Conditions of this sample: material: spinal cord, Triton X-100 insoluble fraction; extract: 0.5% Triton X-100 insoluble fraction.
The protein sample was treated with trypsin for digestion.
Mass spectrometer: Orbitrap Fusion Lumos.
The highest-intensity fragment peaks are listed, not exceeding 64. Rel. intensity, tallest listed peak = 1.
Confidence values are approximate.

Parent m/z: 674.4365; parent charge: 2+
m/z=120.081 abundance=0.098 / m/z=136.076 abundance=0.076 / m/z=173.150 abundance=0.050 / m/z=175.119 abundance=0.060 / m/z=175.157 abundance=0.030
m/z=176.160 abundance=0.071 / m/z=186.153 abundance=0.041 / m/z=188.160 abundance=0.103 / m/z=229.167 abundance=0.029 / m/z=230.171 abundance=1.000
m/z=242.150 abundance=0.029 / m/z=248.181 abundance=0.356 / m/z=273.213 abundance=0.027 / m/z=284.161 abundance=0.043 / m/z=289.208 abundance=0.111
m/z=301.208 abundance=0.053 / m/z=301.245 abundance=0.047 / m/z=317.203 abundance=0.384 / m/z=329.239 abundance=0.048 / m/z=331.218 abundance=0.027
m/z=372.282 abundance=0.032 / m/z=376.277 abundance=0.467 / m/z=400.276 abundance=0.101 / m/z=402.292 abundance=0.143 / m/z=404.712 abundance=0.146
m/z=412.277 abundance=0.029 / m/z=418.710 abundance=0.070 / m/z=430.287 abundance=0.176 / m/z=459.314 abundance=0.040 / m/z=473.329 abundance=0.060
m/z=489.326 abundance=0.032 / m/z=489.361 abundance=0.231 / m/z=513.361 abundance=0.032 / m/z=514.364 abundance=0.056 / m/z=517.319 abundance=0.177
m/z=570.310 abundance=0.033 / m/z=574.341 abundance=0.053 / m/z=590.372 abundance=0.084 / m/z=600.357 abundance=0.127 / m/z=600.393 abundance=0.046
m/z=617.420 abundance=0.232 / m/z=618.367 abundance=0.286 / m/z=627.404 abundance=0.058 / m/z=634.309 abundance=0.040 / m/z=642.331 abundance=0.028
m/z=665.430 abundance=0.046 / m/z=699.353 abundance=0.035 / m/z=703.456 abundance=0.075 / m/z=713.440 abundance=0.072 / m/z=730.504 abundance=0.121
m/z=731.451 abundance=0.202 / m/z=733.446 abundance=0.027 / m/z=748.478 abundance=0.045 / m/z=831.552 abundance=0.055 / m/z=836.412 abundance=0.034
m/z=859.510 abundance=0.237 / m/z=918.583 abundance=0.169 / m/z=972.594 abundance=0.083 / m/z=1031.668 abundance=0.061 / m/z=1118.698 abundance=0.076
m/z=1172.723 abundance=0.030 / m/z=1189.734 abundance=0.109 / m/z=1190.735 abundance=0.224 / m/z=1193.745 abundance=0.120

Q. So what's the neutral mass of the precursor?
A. 1346.858 Da; that is (m/z − 1.00728) times 2.

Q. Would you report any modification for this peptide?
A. Yes. On the peptide: a TMT 6/10/11-plex tag on the N-terminus and a TMT 6/10/11-plex tag on K8.

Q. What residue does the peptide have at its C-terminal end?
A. K, lysine.

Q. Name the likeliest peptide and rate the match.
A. (tmt)-SISTIQLK(tmt) (prob. 0.99)

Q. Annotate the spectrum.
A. 230.171 [intact tag] | 242.150 [internal IQ] | 289.208 [a(1)] | 317.203 [b(1)] | 376.277 [y(1)] | 402.292 [a(2)] | 412.277 [b(2)-H2O] | 430.287 [b(2)] | 489.326 [a(3)] | 489.361 [y(2)] | 517.319 [b(3)] | 590.372 [a(4)] | 600.357 [b(4)-H2O] | 600.393 [y(3)-NH3] | 617.420 [y(3)] | 618.367 [b(4)] | 665.430 [p-H2O++] | 703.456 [a(5)] | 713.440 [b(5)-H2O] | 730.504 [y(4)] | 731.451 [b(5)] | 831.552 [y(5)] | 859.510 [b(6)] | 918.583 [y(6)] | 972.594 [b(7)] | 1031.668 [y(7)]

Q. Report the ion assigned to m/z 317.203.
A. The m/z 317.203 peak is b(1), meaning the first residue (S), charge 1+.